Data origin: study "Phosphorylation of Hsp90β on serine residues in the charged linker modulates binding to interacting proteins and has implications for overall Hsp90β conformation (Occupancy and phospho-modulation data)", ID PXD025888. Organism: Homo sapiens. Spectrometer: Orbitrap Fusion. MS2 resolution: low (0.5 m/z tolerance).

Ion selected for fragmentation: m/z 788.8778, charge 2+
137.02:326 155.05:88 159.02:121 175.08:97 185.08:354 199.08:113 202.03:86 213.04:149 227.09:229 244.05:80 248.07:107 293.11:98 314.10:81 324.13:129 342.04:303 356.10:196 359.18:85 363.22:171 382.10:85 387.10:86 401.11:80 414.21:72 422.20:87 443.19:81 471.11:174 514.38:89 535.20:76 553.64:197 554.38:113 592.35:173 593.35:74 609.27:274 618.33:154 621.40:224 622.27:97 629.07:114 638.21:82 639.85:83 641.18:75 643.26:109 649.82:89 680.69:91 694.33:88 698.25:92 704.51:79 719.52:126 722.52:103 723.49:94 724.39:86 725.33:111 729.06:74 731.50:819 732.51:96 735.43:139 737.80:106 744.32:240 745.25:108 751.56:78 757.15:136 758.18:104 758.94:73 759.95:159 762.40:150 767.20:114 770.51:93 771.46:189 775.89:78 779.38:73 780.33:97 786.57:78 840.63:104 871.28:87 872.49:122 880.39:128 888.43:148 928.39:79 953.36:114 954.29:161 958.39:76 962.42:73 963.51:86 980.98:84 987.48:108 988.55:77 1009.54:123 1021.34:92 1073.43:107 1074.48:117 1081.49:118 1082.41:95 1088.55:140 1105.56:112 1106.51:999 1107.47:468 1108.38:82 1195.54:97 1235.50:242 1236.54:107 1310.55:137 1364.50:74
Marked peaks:
401.11 y3
643.26 y5
744.32 y6
880.39 y7
1009.54 y8
1106.51 y9
1235.50 y10
618.33 y10++
731.50 y12++
213.04 b2
342.04 b3
471.11 b4
1088.55 y9-H2O
324.13 b3-H2O
443.19 a4
185.08 y1 or a2
314.10 y2 or a3
745.25 y6 isotope
1107.47 y9 isotope
1236.54 y10 isotope
Candidates, best first:
1. DPEEPEK[+8.0142]TELSER[+10.0083]: 99%
Mods: a heavy SILAC label on K7 and a heavy SILAC label on R13; Monoisotopic mass: 1575.7383 Da; Error: +1.7 ppm; Explained intensity: 36%; Source protein: Peptidylprolyl isomerase domain and WD repeat-containing protein 1 (PPWD1, Q96BP3); Protein positions: 18-30; Neutral mass: 1575.741 Da; Order not fixed by the main ion series: E9-L10, S11-R13